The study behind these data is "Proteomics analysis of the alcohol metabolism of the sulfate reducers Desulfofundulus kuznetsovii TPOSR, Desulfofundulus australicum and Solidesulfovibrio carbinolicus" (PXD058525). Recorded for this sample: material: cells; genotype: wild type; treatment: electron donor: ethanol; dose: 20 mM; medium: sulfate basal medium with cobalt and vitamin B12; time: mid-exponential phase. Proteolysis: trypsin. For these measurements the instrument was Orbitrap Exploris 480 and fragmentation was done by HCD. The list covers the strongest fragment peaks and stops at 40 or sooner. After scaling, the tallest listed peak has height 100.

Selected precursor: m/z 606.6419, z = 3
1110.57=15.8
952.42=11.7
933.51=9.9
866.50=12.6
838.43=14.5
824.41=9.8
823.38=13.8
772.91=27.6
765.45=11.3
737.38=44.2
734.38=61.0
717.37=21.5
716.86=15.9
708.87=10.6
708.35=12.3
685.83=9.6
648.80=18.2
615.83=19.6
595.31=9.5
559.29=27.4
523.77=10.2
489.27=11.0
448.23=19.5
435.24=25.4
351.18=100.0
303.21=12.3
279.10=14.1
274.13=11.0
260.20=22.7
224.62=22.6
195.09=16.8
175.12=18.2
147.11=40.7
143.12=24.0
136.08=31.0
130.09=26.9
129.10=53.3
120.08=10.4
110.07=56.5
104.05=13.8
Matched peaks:
imm H	110.07
y1-H2O	129.10
y1-NH3	130.09
imm Y	136.08
y1	147.11
b2	195.09
b5^2	224.62
y2	260.20
internal YD	279.10
b4	351.18
b5	448.23
y8-H2O^2	489.27
b12^2	648.80
b7	708.35
y12^2	734.38
y6	765.45
b8	823.38
y7	866.50
b9	952.42
y9	1110.57
Top hit: HGGVPPYDETKDYVLK - 99%
Intensity explained: 62%
Order taken from the database: H1-G2, G3-V4, P6-Y7, K11-D12, Y13-V14